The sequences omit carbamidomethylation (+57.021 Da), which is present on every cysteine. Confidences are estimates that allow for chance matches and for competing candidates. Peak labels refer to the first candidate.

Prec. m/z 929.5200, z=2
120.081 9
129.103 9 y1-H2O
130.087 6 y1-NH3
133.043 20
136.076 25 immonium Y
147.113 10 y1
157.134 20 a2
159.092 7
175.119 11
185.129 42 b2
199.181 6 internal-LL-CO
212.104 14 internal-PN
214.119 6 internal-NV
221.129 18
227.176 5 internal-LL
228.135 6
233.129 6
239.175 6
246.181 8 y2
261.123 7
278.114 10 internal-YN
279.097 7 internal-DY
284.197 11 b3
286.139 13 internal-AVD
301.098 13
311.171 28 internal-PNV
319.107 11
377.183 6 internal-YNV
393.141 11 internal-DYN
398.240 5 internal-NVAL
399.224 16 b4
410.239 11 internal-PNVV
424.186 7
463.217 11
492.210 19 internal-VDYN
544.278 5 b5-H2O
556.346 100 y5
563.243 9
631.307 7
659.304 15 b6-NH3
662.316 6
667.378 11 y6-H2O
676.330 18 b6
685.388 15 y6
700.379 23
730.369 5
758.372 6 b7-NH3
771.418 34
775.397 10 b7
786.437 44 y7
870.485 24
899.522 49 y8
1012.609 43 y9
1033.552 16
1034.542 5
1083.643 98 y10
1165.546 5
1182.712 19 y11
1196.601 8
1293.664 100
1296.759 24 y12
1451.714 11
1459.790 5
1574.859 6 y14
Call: LAVDYNVALLTEPNVVK
ID confidence: firm, 99%
Elemental formula: C85H140N20O26
Monoisotopic mass: 1857.0248 Da
Error: +0.4 ppm
Matched intensity: 66%
Cleavages seen: 13 of 16
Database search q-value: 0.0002
Protein match: Carbamoyl phosphate synthase arginine-specific large chain (Tb05.6E7.720, Q57U86)
Protein's organism: Trypanosoma brucei
Measured neutral mass: 1857.025 Da
Residues whose order the peaks leave open: L1-A2, P13-V15

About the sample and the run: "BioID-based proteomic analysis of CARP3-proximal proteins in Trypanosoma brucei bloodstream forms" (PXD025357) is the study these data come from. The analysed material came from Trypanosoma brucei. Sample conditions: material: cells; time: bloodstream form. Protease used: trypsin. The instrument used was Q Exactive. Charge deconvolution was applied to those fragments whose charge was readable.